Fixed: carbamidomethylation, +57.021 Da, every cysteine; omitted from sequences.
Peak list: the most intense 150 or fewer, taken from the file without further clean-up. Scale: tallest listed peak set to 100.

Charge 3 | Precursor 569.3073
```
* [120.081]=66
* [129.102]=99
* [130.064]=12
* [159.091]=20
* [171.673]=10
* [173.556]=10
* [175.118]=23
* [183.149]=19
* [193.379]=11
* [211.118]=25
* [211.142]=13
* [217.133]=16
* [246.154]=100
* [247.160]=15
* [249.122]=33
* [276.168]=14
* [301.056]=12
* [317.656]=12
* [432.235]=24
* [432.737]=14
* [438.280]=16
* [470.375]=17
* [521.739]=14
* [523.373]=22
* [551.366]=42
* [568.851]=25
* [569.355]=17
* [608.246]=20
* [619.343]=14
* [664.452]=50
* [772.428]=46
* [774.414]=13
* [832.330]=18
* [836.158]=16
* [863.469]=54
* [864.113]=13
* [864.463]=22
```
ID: ARPLILPLSHCSDAR
Reliability: confident
Could also be: -
Modifications: only the fixed ones; Molecular formula: C73H124N24O21S; Calculated monoisotopic mass: 1704.9094 Da; Intensity explained: 36%; Bonds covered: 7 of 14; Neutral mass: 1704.900 Da; Order not shown by the fragments: A1-L4, P7-L8, S9-H10, C11-D13
Assignments: y1 = 175.118, b2-17 = 211.118, y2 = 246.154, y2+i = 247.160, b4 = 438.280, y9^2 = 521.739, a5 = 523.373, b5 = 551.366, y5 = 608.246, b6 = 664.452, y7 = 832.330

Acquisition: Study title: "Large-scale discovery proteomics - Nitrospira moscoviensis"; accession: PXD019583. The sample comes from Nitrospira moscoviensis. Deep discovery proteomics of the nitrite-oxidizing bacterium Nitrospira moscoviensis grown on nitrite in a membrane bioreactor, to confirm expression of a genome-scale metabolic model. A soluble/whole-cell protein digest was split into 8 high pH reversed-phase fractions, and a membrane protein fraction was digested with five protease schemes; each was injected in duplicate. Sample details: run type: fraction series; strain: M-1; genome: NZ_CP011801.1; material: cells; medium: NOB mineral salts medium with nitrite; setting: membrane bioreactor, steady state; extract: soluble protein fraction, high pH reversed-phase fractionated; fraction: high pH fraction 6. Protease used: trypsin. Measured on Q Exactive.